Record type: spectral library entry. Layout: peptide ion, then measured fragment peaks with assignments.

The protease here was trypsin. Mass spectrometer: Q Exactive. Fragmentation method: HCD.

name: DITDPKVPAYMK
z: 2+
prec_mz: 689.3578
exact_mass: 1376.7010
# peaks
201.124 (rel. int. 999) = a2+; 129.103 (rel. int. 775) = y1-H2O+; 609.308 (rel. int. 602) = y5+; 226.155 (rel. int. 416) = internal PK; 147.113 (rel. int. 379) = y1+;
136.076 (rel. int. 363) = imm Y; 187.144 (rel. int. 291) = internal IT-CO; 229.119 (rel. int. 261) = b2+; 120.081 (rel. int. 257); 933.527 (rel. int. 213) = y8+;
130.087 (rel. int. 210) = y1-NH3+; 708.377 (rel. int. 182) = y6+; 278.154 (rel. int. 180) = y2+; 467.266 (rel. int. 178) = y8++; 104.053 (rel. int. 176) = imm M;
255.121 (rel. int. 168); 325.224 (rel. int. 163) = internal PKV; 215.140 (rel. int. 156) = internal IT; 332.161 (rel. int. 156) = internal PAY; 656.378 (rel. int. 149) = internal PKVPAY;
110.072 (rel. int. 138); 169.097 (rel. int. 122) = internal PA; 353.158 (rel. int. 122); 441.218 (rel. int. 118) = y3+; 175.119 (rel. int. 107);
101.072 (rel. int. 105); 244.166 (rel. int. 103); 210.026 (rel. int. 95); 769.409 (rel. int. 93) = b7+; 97.488 (rel. int. 88);
766.426 (rel. int. 88); 197.129 (rel. int. 86) = internal VP; 102.056 (rel. int. 84); 178.054 (rel. int. 84); 618.326 (rel. int. 81);
185.165 (rel. int. 79); 787.421 (rel. int. 77); 141.102 (rel. int. 76) = internal PA-CO; 244.093 (rel. int. 71); 937.502 (rel. int. 71) = b9+;
212.103 (rel. int. 70); 217.082 (rel. int. 69) = internal TD; 213.160 (rel. int. 66); 493.314 (rel. int. 63) = internal PKVPA; 256.166 (rel. int. 57);
541.297 (rel. int. 56); 143.082 (rel. int. 55); 115.087 (rel. int. 55); 143.118 (rel. int. 55); 341.182 (rel. int. 55) = internal DPK;
171.113 (rel. int. 54); 173.129 (rel. int. 53); 183.149 (rel. int. 52); 463.201 (rel. int. 52) = internal PAYM; 836.471 (rel. int. 52) = y7+;
330.166 (rel. int. 52) = b3+; 307.213 (rel. int. 51); 375.168 (rel. int. 49); 806.408 (rel. int. 49); 183.113 (rel. int. 47);
628.382 (rel. int. 47); 147.077 (rel. int. 47); 216.098 (rel. int. 44); 227.103 (rel. int. 43)
P(correct): 99%

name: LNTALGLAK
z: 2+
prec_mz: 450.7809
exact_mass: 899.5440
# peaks
86.097 (rel. int. 999) = imm L/I; 70.066 (rel. int. 185); 136.076 (rel. int. 148); 129.103 (rel. int. 133) = y1-H2O+; 72.082 (rel. int. 111);
120.081 (rel. int. 110); 175.119 (rel. int. 99); 147.113 (rel. int. 90) = y1+; 183.113 (rel. int. 90); 388.256 (rel. int. 88) = y4+;
218.150 (rel. int. 86) = y2+; 84.081 (rel. int. 79) = imm K-NH3; 228.134 (rel. int. 62) = b2+; 501.340 (rel. int. 60) = y5+; 200.140 (rel. int. 59) = a2+;
74.061 (rel. int. 57) = imm T; 673.426 (rel. int. 56) = y7+; 211.108 (rel. int. 49) = b2-NH3+; 311.172 (rel. int. 44) = b3-H2O+; 84.045 (rel. int. 43);
130.087 (rel. int. 42) = y1-NH3+; 87.056 (rel. int. 42) = imm N; 110.072 (rel. int. 39); 572.377 (rel. int. 38) = y6+; 512.266 (rel. int. 36);
173.129 (rel. int. 36); 201.124 (rel. int. 35) = y2-NH3+; 216.098 (rel. int. 32) = internal NT; 331.235 (rel. int. 30) = y3+; 242.150 (rel. int. 28) = internal ALG;
251.068 (rel. int. 27); 171.113 (rel. int. 25) = internal LG; 159.092 (rel. int. 25); 102.056 (rel. int. 23); 197.128 (rel. int. 23);
141.103 (rel. int. 23); 199.181 (rel. int. 23); 104.053 (rel. int. 21); 191.118 (rel. int. 21); 274.119 (rel. int. 21);
158.093 (rel. int. 21); 129.066 (rel. int. 20); 173.092 (rel. int. 20) = internal TA; 284.197 (rel. int. 20) = internal LGL; 115.087 (rel. int. 20);
88.040 (rel. int. 19); 101.072 (rel. int. 19); 569.780 (rel. int. 19); 487.263 (rel. int. 18); 97.487 (rel. int. 18);
343.199 (rel. int. 17) = internal TALG; 215.140 (rel. int. 17); 157.134 (rel. int. 17); 770.440 (rel. int. 17) = y8-NH3+; 685.400 (rel. int. 17);
325.188 (rel. int. 16); 235.120 (rel. int. 16); 591.311 (rel. int. 16); 219.113 (rel. int. 15); 787.469 (rel. int. 15) = y8+;
187.108 (rel. int. 15); 263.103 (rel. int. 15); 198.088 (rel. int. 15) = internal NT-H2O; 166.086 (rel. int. 14)
P(correct): 99%

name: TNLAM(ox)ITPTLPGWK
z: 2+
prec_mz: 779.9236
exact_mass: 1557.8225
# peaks
487.267 (rel. int. 999) = y4+; 136.076 (rel. int. 937); 216.098 (rel. int. 830) = b2+; 232.112 (rel. int. 706); 242.114 (rel. int. 662);
120.081 (rel. int. 643); 130.087 (rel. int. 546) = y1-NH3+; 183.150 (rel. int. 483); 129.103 (rel. int. 483) = y1-H2O+; 798.452 (rel. int. 433) = y7+;
185.093 (rel. int. 396); 763.328 (rel. int. 388); 211.145 (rel. int. 343); 260.124 (rel. int. 326); 329.182 (rel. int. 322) = b3+;
201.124 (rel. int. 313); 143.118 (rel. int. 308); 147.113 (rel. int. 307) = y1+; 175.108 (rel. int. 299); 159.092 (rel. int. 295) = imm W;
182.082 (rel. int. 292); 175.119 (rel. int. 279); 899.500 (rel. int. 261) = y8+; 203.103 (rel. int. 255); 1205.632 (rel. int. 235);
215.139 (rel. int. 230); 229.119 (rel. int. 227); 345.213 (rel. int. 227); 471.215 (rel. int. 220); 260.107 (rel. int. 219);
133.043 (rel. int. 218); 293.114 (rel. int. 208); 361.154 (rel. int. 203); 960.539 (rel. int. 200); 343.144 (rel. int. 200);
171.113 (rel. int. 193); 198.088 (rel. int. 188) = b2-H2O+; 790.434 (rel. int. 184); 515.332 (rel. int. 181); 110.072 (rel. int. 180);
1047.561 (rel. int. 175); 165.055 (rel. int. 171); 298.177 (rel. int. 169); 178.054 (rel. int. 166); 228.135 (rel. int. 164);
169.097 (rel. int. 160); 157.097 (rel. int. 160); 341.161 (rel. int. 157) = internal PGW; 239.103 (rel. int. 153); 789.430 (rel. int. 152);
219.149 (rel. int. 145); 251.068 (rel. int. 141); 1187.537 (rel. int. 137); 187.144 (rel. int. 131); 210.025 (rel. int. 128);
159.077 (rel. int. 128); 553.190 (rel. int. 119); 333.193 (rel. int. 118) = y2+; 1118.595 (rel. int. 115); 355.197 (rel. int. 115);
193.098 (rel. int. 113); 373.209 (rel. int. 110); 183.113 (rel. int. 108); 835.474 (rel. int. 108)
P(correct): 99%